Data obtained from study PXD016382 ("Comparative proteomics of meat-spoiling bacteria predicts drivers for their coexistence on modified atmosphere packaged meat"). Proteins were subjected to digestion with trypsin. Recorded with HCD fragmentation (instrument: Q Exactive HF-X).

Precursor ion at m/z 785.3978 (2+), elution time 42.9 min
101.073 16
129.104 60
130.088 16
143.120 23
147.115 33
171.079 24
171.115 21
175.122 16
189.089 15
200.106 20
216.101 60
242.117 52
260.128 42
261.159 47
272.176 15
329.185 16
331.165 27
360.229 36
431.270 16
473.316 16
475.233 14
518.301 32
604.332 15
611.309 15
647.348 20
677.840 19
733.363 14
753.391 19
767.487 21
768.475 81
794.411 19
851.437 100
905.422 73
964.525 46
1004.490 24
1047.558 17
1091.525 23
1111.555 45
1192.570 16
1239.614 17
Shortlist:
#1 STAAQM(ox)LGFESAVNK (prob. 90%)
Modifications: oxidation on M6 | Molecular formula: C66H108N18O24S | Neutral mass: 1568.781 Da | Order not fixed by the main ion series: S1-T2
Fragment matches:
m/z 851.437: y8
m/z 905.422: b9-H2O
m/z 129.104: y1-H2O
m/z 242.117: b3-H2O
m/z 261.159: y2
m/z 964.525: y9
m/z 1111.555: y10
m/z 260.128: b3
m/z 360.229: y3
m/z 147.115: y1
m/z 518.301: y5
m/z 331.165: b4
m/z 171.079: b2-H2O
m/z 143.120: int(LG-CO)
m/z 171.115: int(LG)
m/z 647.348: y6
m/z 200.106: int(AQ)
m/z 794.411: y7
m/z 753.391: precursor-CH4SO++
m/z 1239.614: y11
m/z 1047.558: y10-CH4SO
m/z 130.088: y1-NH3
m/z 101.073: Imm-Q
m/z 431.270: y4
m/z 611.309: y11-H2O++
m/z 189.089: b2
m/z 733.363: y14-NH3++